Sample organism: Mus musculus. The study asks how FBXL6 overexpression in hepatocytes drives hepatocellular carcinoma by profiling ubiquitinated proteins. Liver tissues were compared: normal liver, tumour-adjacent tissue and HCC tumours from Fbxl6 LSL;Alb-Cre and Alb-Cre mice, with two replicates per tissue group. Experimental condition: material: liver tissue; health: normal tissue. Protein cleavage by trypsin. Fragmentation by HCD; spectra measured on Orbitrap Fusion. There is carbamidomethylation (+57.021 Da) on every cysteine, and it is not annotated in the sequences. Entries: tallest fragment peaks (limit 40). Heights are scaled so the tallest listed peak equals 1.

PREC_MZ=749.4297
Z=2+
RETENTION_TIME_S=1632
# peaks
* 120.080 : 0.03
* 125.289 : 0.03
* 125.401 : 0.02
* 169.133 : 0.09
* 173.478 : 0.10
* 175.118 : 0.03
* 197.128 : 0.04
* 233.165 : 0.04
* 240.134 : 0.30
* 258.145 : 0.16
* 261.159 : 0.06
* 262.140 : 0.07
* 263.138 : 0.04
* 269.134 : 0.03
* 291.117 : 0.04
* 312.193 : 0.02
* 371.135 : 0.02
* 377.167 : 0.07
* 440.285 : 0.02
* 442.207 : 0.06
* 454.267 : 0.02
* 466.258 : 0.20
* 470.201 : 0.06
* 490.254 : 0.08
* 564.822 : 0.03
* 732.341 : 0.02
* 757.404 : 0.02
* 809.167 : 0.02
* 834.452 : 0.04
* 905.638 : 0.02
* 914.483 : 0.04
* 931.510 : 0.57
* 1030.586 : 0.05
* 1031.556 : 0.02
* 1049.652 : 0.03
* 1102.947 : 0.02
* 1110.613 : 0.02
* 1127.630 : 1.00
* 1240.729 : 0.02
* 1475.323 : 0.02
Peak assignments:
175.12 → y1
834.45 → y6
931.51 → y7
466.26 → y7 2+
1030.59 → y8
1127.63 → y9
1240.73 → y10
258.15 → b3
914.48 → y7-NH3
1110.61 → y9-NH3
240.13 → b3-H2O
169.13 → internal PV-CO
197.13 → internal PV
757.40 → internal PGK(gg)NFV
120.08 → F immonium
First choice: GSLLPVPGK(gg)NFVR, very high, 99%
Elemental formula: C68H112N20O18
Theoretical neutral mass: 1496.8463 Da
Error: -1.0 ppm
Cleavages seen: 6 of 12
Protein: Protein YIPF1 (Yipf1, Q91VU1)
Taxon: Mus musculus
Neutral mass: 1496.845 Da
Residues the ladder does not order: G1-L3, G8-V12